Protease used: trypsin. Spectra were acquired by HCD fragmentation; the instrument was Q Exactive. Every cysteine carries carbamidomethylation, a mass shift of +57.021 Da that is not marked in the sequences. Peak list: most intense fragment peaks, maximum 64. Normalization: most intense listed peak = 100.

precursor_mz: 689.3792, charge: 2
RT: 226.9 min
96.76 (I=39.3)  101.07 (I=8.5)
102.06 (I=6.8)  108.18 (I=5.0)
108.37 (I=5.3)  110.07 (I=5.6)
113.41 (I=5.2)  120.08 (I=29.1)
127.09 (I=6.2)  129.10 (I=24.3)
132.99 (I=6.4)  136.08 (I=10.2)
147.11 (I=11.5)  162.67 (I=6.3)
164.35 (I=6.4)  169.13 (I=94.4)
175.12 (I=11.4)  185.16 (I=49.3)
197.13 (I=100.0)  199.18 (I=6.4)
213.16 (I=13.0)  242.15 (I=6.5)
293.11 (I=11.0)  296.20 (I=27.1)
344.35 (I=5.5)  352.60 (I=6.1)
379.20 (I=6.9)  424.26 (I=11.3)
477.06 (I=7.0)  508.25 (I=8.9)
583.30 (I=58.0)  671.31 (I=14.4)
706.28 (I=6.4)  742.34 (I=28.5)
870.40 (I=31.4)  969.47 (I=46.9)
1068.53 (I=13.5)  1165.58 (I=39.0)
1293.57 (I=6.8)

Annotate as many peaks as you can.
175.12 -> y1 +R; 379.20 -> y3 +FG; 508.25 -> y4 +E; 671.31 -> y5 +Y; 742.34 -> y6 +A; 870.40 -> y7 +Q; 969.47 -> y8 +V; 1068.53 -> y9 +V; 1165.58 -> y10 +P; 583.30 -> y10++; 213.16 -> b2 +IV; 185.16 -> a2; 169.13 -> internal VP-CO; 197.13 -> internal VP; 293.11 -> internal YE; 296.20 -> internal VPV; 424.26 -> internal PVVQ; 101.07 -> Imm-Q; 102.06 -> Imm-E; 120.08 -> Imm-F; 136.08 -> Imm-Y

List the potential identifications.
  IVPVVQAYEFGR [near certain, 99%]

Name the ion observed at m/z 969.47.
m/z: 969.47 | Ion: y8 | Description: the last 8 residues (VQAYEFGR), charge 1+

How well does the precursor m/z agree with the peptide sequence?
-1.0 ppm, based on a calculated m/z of 689.3799.

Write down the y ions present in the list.
y1, y3, y4, y5, y6, y7, y8, y9 and y10.